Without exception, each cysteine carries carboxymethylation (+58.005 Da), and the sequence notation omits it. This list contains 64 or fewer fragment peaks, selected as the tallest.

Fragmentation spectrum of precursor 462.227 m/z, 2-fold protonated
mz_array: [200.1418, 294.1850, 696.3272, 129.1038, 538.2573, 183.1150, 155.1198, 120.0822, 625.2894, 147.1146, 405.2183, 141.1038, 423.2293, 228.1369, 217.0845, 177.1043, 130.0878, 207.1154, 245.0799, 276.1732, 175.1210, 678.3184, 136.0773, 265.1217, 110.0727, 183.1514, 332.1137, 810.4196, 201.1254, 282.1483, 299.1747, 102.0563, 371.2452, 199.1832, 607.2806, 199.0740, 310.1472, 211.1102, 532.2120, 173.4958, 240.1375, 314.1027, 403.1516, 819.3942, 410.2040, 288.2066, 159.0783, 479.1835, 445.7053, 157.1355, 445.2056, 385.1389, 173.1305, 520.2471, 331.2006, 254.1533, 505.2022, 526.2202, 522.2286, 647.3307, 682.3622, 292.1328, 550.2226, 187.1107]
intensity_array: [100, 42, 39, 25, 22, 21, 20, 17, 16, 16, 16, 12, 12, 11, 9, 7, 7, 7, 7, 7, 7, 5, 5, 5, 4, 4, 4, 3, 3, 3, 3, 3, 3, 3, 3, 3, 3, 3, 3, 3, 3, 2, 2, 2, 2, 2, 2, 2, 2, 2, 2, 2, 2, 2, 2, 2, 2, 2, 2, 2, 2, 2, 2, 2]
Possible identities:
* NIASDEFK [0.99]
Mods: none
Calculated monoisotopic mass: 922.4396 Da
Explained intensity: 71%
Bonds covered: 6 of 7
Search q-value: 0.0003
Measured neutral mass: 922.439 Da
Stretches of unproven order: N1-I2
Assignments:
mz,ion
102.0563,immonium E
120.0822,immonium F
129.1038,y1-H2O
130.0878,y1-NH3
147.1146,y1
159.0783,int AS
200.1418,a2
211.1102,b2-NH3
217.0845,int DE-CO
228.1369,b2
245.0799,int DE
276.1732,y2-H2O
282.1483,b3-NH3
294.1850,y2
299.1747,b3
314.1027,int SDE-H2O
332.1137,int SDE
403.1516,int ASDE
405.2183,y3-H2O
423.2293,y3
479.1835,int SDEF
520.2471,y4-H2O
538.2573,y4
607.2806,y5-H2O
625.2894,y5
678.3184,y6-H2O
696.3272,y6

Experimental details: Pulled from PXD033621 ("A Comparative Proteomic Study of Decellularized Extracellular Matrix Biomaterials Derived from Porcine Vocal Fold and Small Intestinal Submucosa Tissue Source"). This one is from Sus scrofa. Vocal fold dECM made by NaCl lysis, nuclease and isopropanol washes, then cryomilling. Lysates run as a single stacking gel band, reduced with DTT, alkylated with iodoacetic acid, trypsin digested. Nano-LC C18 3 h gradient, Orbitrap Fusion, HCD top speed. Recorded for this sample: material: small intestinal submucosa; treatment: decellularized (commercial). Proteolysis was carried out with trypsin. The mass spectrometer was Orbitrap Fusion.